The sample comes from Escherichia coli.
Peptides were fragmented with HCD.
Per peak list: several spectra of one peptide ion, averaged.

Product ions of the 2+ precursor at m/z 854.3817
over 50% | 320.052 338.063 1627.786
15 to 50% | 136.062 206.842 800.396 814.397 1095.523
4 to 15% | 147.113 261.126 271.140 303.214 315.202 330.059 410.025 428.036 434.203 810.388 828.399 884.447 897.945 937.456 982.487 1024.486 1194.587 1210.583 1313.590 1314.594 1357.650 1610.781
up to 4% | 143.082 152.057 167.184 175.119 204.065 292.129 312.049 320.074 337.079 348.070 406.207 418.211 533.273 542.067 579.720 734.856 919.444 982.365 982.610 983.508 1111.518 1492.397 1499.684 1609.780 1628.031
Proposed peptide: AAQY(ph)VASHPGEVCPAK (prob. 95%)
PTMs: phosphorylation on Y4; Chemical formula: C71H111N20O25PS; Matched intensity: 20%; Cleavages seen: 10 of 15; Protein match: Alkyl hydroperoxide reductase C (ahpC, P0AE08); Location: 154-169; Taxon: Escherichia coli
Peak labels:
m/z 143.08: b2
m/z 147.11: y1
m/z 271.14: b3
m/z 315.20: y3
m/z 418.21: y4
m/z 800.40: y8
m/z 919.44: y9-H2O
m/z 937.46: y9
m/z 1024.49: y10
m/z 1095.52: y11
m/z 1194.59: y12